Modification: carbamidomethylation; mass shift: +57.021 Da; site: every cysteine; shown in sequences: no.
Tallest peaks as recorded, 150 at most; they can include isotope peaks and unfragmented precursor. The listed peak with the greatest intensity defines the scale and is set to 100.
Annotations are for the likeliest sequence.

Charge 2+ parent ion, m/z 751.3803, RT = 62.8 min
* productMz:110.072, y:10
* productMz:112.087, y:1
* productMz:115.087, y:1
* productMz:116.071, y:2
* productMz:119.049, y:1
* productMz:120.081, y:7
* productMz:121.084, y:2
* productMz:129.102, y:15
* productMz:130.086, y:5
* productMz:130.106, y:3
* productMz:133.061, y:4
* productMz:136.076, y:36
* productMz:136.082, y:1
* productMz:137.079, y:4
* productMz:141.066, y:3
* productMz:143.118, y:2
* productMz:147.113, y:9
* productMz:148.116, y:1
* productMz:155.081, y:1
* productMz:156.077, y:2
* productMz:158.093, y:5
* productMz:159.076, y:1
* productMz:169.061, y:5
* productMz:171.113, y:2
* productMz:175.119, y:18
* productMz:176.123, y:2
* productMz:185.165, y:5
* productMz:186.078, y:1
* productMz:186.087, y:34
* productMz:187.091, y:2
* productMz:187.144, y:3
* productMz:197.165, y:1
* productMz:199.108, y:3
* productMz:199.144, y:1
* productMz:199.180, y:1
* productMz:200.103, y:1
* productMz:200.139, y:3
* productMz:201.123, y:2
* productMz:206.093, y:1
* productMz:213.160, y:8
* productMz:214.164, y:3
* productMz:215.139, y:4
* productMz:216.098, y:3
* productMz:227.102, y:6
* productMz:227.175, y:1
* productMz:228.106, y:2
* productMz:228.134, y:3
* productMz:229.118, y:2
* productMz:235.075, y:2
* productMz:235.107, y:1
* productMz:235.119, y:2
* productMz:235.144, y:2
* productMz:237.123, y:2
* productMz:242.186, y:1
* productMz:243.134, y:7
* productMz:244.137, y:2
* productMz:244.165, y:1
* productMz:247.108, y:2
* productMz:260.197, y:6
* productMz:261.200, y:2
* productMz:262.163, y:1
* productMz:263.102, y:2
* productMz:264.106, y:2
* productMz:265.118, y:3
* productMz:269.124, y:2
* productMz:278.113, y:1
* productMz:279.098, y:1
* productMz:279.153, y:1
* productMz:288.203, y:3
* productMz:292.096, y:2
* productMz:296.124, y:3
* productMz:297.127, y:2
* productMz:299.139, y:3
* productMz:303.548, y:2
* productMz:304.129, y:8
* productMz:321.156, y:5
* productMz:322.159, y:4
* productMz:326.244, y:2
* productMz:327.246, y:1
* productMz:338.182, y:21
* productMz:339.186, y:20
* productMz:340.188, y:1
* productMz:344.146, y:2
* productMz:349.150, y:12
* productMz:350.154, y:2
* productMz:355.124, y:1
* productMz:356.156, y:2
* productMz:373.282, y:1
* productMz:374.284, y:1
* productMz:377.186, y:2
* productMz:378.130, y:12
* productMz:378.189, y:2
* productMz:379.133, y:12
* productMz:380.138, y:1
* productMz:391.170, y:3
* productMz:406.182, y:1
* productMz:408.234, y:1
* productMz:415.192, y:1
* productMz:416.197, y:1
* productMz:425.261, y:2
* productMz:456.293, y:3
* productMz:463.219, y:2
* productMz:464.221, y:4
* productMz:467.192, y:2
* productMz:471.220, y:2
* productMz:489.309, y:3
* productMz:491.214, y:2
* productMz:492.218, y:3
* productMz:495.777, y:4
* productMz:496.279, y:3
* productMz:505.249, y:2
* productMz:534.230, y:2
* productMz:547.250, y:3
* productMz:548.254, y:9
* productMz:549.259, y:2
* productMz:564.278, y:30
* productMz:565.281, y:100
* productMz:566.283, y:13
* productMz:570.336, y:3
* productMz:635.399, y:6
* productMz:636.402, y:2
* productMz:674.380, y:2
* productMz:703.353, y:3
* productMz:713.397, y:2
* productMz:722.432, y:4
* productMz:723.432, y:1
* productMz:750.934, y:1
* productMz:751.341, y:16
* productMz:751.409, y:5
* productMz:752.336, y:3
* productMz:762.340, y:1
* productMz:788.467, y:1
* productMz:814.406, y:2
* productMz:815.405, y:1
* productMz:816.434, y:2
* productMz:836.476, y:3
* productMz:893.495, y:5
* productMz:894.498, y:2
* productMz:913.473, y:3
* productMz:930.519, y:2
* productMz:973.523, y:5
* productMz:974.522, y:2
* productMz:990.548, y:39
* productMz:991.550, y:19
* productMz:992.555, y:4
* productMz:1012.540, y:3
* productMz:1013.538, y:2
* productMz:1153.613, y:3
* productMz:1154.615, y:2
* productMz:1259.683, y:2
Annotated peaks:
mz,ion
175.12,y_1+ +R
288.20,y_2+ +L
425.26,y_3+ +H
635.40,y_5+ +PL
722.43,y_6+ +S
836.48,y_7+ +N
893.50,y_8+ +G
990.55,y_9+ +P
495.78,y_9++
1153.61,y_10+ +Y
186.09,b_2+ +AN
349.15,b_3+ +Y
408.23,y_3-NH3+
973.52,y_9-NH3+
169.06,b_2-NH3+
158.09,a_2+
321.16,a_3+
269.12,int(PGN)
356.16,int(PGNS)
110.07,immonium H
112.09,immonium R-NH3
136.08,immonium Y
137.08,immonium Y M+1
176.12,y_1+ M+1
187.09,b_2+ M+1
350.15,b_3+ M+1
496.28,y_9++ M+1
636.40,y_5+ M+1
723.43,y_6+ M+1
894.50,y_8+ M+1
974.52,y_9-NH3+ M+1
991.55,y_9+ M+1
992.56,y_9+ M+2
1154.62,y_10+ M+1
Peptide matches:
#1 ANYYPGNSPLHLR - 99%
Molecular formula: C68H100N20O19
Precursor mass error: -0.9 ppm
Matched intensity: 33%
Backbone bonds with an ion: 10 of 12
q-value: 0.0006
From protein: Coenzyme A disulfide reductase (cdr, Q99VC0)
Observed mass: 1500.746 Da

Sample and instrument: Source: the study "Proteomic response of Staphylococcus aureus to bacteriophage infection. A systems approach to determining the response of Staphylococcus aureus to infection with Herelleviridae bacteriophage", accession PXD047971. Material from Staphylococcus aureus was analysed. Experimental condition: strain: SA191REV (sequence type 239); material: cells; medium: LB. Digestion: trypsin. Spectra from Q Exactive HF.